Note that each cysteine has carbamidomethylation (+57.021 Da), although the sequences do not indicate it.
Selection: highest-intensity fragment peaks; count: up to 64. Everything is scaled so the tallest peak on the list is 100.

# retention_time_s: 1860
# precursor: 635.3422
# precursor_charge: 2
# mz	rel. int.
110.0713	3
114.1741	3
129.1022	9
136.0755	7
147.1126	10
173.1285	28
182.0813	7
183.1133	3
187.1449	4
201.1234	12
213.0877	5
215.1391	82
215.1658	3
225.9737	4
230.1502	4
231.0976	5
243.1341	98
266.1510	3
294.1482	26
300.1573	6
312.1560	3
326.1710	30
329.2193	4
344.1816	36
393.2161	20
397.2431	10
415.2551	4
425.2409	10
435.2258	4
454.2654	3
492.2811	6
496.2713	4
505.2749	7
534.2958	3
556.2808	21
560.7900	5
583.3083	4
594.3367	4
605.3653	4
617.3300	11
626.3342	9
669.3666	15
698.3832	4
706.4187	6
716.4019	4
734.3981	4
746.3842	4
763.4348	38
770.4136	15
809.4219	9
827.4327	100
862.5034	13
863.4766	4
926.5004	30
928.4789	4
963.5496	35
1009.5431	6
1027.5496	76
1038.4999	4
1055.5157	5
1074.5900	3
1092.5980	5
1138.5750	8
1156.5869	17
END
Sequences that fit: {"IETVGTLYVM[Oxidation]K": "firm"}
Intensity explained: 87%; Bonds covered: 10 of 10; Residues whose order the peaks leave open: none
Annotation: 129.1022 y1-H2O; 136.0755 Y immonium; 147.1126 y1; 173.1285 TV-CO internal; 183.1133 TV-H2O internal; 201.1234 TV internal; 213.0877 ET-H2O internal; 215.1391 a2; 230.1502 y2-CH4SO; 231.0976 ET internal; 243.1341 b2; 294.1482 y2; 326.1710 b3-H2O; 329.2193 y3-CH4SO; 344.1816 b3; 393.2161 y3; 425.2409 b4-H2O; 435.2258 GTLY internal; 492.2811 y4-CH4SO; 505.2749 y9-H2O++; 556.2808 y4; 583.3083 b6-H2O; 605.3653 y5-CH4SO; 626.3342 parent-H2O++; 669.3666 y5; 763.4348 y7-CH4SO; 770.4136 y6; 809.4219 y7-H2O; 827.4327 y7; 862.5034 y8-CH4SO; 926.5004 y8; 963.5496 y9-CH4SO; 1009.5431 y9-H2O; 1027.5496 y9; 1092.5980 y10-CH4SO; 1138.5750 y10-H2O; 1156.5869 y10

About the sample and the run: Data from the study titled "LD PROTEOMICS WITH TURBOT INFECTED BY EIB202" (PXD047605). Taxonomy: Scophthalmus maximus. Sample details: material: liver lipid droplets; time: 48 hours post-injection; treatment: PBS injection (control). Protein cleavage by trypsin. Spectra from Q Exactive HF, fragmentation method HCD.